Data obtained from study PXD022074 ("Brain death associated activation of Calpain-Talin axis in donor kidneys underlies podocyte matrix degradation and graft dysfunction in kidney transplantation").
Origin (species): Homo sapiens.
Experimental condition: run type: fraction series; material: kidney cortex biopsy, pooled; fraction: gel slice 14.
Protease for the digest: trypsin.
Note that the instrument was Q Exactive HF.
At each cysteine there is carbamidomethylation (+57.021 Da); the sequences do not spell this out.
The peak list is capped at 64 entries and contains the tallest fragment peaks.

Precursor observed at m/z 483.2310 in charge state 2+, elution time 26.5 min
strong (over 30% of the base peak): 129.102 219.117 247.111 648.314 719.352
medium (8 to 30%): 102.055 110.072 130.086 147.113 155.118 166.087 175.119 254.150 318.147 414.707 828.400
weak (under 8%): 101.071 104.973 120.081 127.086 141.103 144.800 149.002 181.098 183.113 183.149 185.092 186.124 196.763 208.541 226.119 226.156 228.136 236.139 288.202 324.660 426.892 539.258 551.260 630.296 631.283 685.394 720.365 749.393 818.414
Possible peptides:
#1 M(+15.99)VAPSMASR (prob. 0.99)
Formula: C38H68N12O13S2; Calculated mass: 964.4470 Da; Precursor error: +0.4 ppm; Matched intensity: 53%; Backbone bonds with an ion: 5 of 8; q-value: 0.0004; Protein match: Acyl-CoA dehydrogenase family member 10 (ACAD10, Q6JQN1); Residues whose order the peaks leave open: S5-S8
Fragment matches: 648.314 = y6 | 219.117 = a2 | 719.352 = y7 | 247.111 = b2 | 318.147 = b3 | 175.119 = y1 | 254.150 = b3-CH4SO | 551.260 = y5 | 183.113 = b2-CH4SO | 818.414 = y8 | 324.660 = y6²⁺ | 631.283 = y6-NH3 | 630.296 = y6-H2O | 185.092 = int PS